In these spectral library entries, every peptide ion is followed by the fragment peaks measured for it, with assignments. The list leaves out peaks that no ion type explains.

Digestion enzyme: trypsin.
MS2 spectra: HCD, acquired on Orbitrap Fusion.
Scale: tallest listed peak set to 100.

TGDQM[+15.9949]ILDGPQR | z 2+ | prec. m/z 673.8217
141.066:11 = b2-H2O
158.092:13 = y1-NH3
159.076:17 = b2
175.118:41 = y1
274.103:20 = b3
400.229:10 = y3
457.251:100 = y4
572.277:49 = y5
685.361:55 = y6
798.445:40 = y7
881.480:19 = y8-CH4SO
945.481:15 = y8
Reliability: very strong, 99%

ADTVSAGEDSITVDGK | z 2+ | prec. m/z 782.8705
147.112:100 = y1
186.123:42 = y2-H2O
187.071:31 = b2
204.134:50 = y2
270.108:79 = b3-H2O
288.119:88 = b3
319.161:51 = y3
369.177:33 = b4-H2O
519.277:57 = y5
834.424:27 = y8
1020.482:61 = y10
1091.519:35 = y11
1178.551:98 = y12
Reliability: very strong, 99%